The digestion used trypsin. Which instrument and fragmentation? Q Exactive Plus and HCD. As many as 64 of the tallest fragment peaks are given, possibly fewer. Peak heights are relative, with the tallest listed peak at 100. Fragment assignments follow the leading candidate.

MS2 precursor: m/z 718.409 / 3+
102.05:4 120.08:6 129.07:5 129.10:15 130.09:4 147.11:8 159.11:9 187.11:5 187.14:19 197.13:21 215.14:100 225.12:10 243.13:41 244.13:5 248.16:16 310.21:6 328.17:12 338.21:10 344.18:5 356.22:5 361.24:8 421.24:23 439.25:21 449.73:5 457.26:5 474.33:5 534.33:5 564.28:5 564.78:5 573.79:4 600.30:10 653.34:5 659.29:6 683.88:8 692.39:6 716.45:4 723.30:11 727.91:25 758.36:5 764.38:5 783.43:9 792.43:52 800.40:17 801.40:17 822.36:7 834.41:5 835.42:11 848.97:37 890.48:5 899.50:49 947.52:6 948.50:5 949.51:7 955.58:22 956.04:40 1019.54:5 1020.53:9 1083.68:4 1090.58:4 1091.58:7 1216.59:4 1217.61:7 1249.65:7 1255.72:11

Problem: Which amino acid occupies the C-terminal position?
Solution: K, that is, lysine.

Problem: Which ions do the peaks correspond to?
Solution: 102.05 (a1) | 129.10 (y1-H2O) | 130.09 (y1-NH3) | 147.11 (y1) | 215.14 (a2) | 225.12 (b2-H2O) | 243.13 (b2) | 244.13 (internal DK) | 248.16 (y2) | 338.21 (b3-H2O) | 344.18 (internal TIE) | 356.22 (b3) | 361.24 (y3) | 439.25 (b4-H2O) | 457.26 (b4) | 474.33 (y4) | 683.88 (y13-NH3^2) | 692.39 (y13^2) | 716.45 (y6) | 727.91 (y14^2) | 783.43 (y15-H2O^2) | 792.43 (y15^2) | 848.97 (y16^2) | 899.50 (y17^2) | 947.52 (y18-NH3^2) | 955.58 (y9) | 956.04 (y18^2) | 1083.68 (y10) | 1255.72 (y12)

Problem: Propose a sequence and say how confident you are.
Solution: EILTIEAQGDKPAALELLTK, confident, 99%

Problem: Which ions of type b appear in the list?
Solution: b2, b3 and b4.